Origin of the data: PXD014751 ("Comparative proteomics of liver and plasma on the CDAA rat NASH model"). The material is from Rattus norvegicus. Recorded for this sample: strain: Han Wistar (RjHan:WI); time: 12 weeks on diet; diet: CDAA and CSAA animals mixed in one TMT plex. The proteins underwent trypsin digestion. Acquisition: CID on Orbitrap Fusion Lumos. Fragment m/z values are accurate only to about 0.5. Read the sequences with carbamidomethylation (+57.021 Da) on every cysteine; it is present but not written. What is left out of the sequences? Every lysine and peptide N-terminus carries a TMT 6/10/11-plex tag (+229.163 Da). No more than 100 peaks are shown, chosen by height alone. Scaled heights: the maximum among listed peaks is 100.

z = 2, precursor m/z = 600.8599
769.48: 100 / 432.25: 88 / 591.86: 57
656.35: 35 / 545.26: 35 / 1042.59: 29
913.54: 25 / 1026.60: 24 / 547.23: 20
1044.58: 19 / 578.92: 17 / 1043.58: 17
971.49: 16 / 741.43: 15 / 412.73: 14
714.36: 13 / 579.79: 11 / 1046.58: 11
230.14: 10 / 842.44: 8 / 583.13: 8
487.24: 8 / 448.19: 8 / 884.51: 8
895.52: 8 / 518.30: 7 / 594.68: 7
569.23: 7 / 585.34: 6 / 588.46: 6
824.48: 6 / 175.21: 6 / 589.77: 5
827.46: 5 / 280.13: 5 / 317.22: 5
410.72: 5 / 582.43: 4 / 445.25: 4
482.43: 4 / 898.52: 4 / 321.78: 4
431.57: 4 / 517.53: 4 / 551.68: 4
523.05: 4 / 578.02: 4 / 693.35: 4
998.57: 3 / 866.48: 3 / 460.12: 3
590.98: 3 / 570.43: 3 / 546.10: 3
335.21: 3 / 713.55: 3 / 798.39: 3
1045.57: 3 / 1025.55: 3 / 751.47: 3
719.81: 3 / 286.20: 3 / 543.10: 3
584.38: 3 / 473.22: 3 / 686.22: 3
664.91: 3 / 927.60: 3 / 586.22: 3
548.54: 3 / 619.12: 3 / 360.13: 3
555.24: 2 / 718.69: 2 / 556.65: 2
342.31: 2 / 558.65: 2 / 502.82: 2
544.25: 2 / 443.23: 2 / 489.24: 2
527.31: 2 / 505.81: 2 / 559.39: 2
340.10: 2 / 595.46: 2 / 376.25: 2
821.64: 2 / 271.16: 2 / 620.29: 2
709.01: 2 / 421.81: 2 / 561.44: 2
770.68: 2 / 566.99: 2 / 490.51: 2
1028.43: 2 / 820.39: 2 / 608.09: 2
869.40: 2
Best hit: SDIPVTAIR (confidence 99%)
Molecular formula: C50[13C]4H94N13[15N]O16
Precursor error: -2.0 ppm
Matched intensity: 52%
Cleavages seen: 8 of 8
Source protein: Dimethylglycine dehydrogenase, mitochondrial (Dmgdh, Q63342)
Residues: 658-666
Species: Rattus norvegicus
Order taken from the database: none
Peaks accounted for: [(175.21, "y(1)"), (559.39, "y(5)"), (656.35, "y(6)"), (769.48, "y(7)"), (884.51, "y(8)"), (317.22, "b(1)"), (432.25, "b(2)"), (545.26, "b(3)"), (741.43, "b(5)"), (842.44, "b(6)"), (913.54, "b(7)"), (1026.60, "b(8)"), (751.47, "y(7)-H2O"), (866.48, "y(8)-H2O"), (527.31, "b(3)-H2O"), (824.48, "b(6)-H2O"), (895.52, "b(7)-H2O"), (591.86, "precursor-H2O++"), (546.10, "b(3) M+1"), (770.68, "y(7) M+1")]